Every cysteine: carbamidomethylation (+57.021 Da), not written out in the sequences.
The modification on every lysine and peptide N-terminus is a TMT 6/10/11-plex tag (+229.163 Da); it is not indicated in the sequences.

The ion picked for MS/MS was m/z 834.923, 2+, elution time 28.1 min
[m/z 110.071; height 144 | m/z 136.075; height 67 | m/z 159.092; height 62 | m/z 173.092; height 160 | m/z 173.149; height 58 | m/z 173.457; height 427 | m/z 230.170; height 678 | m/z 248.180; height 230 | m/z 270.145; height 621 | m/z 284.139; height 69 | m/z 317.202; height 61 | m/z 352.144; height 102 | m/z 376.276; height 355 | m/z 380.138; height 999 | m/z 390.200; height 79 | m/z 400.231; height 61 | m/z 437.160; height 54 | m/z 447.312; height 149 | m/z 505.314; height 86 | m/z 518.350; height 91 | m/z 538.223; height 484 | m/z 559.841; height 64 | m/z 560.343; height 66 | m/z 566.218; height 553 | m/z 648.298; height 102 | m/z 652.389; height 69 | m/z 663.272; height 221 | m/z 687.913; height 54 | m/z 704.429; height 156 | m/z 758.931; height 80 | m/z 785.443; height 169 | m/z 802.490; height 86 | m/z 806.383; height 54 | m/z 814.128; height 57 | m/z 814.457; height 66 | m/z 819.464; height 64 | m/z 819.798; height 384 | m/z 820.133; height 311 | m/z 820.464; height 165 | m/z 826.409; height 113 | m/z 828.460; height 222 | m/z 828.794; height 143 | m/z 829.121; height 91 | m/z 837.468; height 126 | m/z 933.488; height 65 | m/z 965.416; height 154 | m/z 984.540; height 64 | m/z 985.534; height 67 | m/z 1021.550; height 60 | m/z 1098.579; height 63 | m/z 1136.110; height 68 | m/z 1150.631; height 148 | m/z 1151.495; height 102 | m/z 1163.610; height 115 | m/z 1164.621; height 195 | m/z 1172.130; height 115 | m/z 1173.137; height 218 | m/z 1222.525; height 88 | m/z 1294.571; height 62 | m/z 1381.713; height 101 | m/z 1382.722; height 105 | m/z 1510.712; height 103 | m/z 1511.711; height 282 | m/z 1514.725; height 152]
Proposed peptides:
1. CSGNWMWAAK (prob. 0.90)
PTMs: only the fixed ones | Elemental formula: C69[13C]8H115N17[15N]2O18S2 | Matched intensity: 20% | Cleavages seen: 6 of 9 | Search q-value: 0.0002 | From protein: Phosphoribosylformylglycinamidine synthase (PFAS, O15067) | Location: 764-773 | Species: Homo sapiens | Measured neutral mass: 1667.831 Da
Marked peaks:
[m/z 110.071; height 144; id ? | m/z 136.075; height 67; id ? | m/z 159.092; height 62; id Imm-W | m/z 173.092; height 160; id ? | m/z 173.149; height 58; id ? | m/z 173.457; height 427; id ? | m/z 230.170; height 678; id tag ion | m/z 248.180; height 230; id ? | m/z 270.145; height 621; id ? | m/z 284.139; height 69; id ? | m/z 317.202; height 61; id ? | m/z 352.144; height 102; id ? | m/z 376.276; height 355; id y1 | m/z 380.138; height 999; id ? | m/z 390.200; height 79; id b1 | m/z 400.231; height 61; id ? | m/z 437.160; height 54; id ? | m/z 447.312; height 149; id y2 | m/z 505.314; height 86; id ? | m/z 518.350; height 91; id y3 | m/z 538.223; height 484; id ? | m/z 559.841; height 64; id ? | m/z 560.343; height 66; id ? | m/z 566.218; height 553; id ? | m/z 648.298; height 102; id b4 | m/z 652.389; height 69; id ? | m/z 663.272; height 221; id ? | m/z 687.913; height 54; id ? | m/z 704.429; height 156; id y4 | m/z 758.931; height 80; id ? | m/z 785.443; height 169; id ? | m/z 802.490; height 86; id ? | m/z 806.383; height 54; id ? | m/z 814.128; height 57; id ? | m/z 814.457; height 66; id ? | m/z 819.464; height 64; id ? | m/z 819.798; height 384; id ? | m/z 820.133; height 311; id ? | m/z 820.464; height 165; id ? | m/z 826.409; height 113; id precursor-NH3(2+) | m/z 828.460; height 222; id ? | m/z 828.794; height 143; id ? | m/z 829.121; height 91; id ? | m/z 837.468; height 126; id ? | m/z 933.488; height 65; id ? | m/z 965.416; height 154; id b6 | m/z 984.540; height 64; id ? | m/z 985.534; height 67; id ? | m/z 1021.550; height 60; id y6 | m/z 1098.579; height 63; id ? | m/z 1136.110; height 68; id ? | m/z 1150.631; height 148; id ? | m/z 1151.495; height 102; id b7 | m/z 1163.610; height 115; id ? | m/z 1164.621; height 195; id ? | m/z 1172.130; height 115; id ? | m/z 1173.137; height 218; id ? | m/z 1222.525; height 88; id b8 | m/z 1294.571; height 62; id ? | m/z 1381.713; height 101; id ? | m/z 1382.722; height 105; id ? | m/z 1510.712; height 103; id ? | m/z 1511.711; height 282; id ? | m/z 1514.725; height 152; id ?]

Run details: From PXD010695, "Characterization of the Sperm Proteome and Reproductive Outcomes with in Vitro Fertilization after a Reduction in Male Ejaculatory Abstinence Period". Sample from Homo sapiens. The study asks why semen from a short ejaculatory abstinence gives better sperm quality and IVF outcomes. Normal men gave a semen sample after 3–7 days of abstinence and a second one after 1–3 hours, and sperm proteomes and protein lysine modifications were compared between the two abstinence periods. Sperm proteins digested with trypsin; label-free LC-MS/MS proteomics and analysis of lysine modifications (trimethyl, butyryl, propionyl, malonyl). Experimental condition: material: sperm from semen; clinical group: normal. Proteolysis: trypsin. The instrument in this experiment was Orbitrap Fusion; ions were fragmented by HCD.